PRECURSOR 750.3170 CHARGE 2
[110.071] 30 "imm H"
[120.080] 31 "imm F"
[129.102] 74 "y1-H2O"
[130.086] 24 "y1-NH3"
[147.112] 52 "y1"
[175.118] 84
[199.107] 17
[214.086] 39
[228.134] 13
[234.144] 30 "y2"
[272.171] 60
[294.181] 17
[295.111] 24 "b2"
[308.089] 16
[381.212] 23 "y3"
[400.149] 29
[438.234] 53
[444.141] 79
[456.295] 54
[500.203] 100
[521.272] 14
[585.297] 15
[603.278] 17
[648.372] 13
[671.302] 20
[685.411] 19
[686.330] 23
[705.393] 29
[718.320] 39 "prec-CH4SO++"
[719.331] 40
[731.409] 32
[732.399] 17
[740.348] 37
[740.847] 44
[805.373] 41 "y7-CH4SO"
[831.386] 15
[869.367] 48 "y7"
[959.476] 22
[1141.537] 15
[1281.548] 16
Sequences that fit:
  FM[Oxidation]AQHPEM[Oxidation]DFSK	good, 90%
Mods: oxidation on M2 and oxidation on M8; Molecular formula: C65H94N16O21S2; Theoretical neutral mass: 1498.6221 Da; Share of listed intensity explained: 30%; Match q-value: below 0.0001; Source protein: Nuclear migration protein nudC (nudc, Q7ZVD2); Species: Danio rerio; Observed mass: 1498.619 Da

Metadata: Origin (species): Danio rerio. TCA precipitation, PreOmics iST tryptic digestion, C18 nanoLC (180 min gradient), Q Exactive Plus DDA top10 positive mode, label-free spectral counts. The sample: material: whole brain homogenate. Proteins were cut into peptides with trypsin.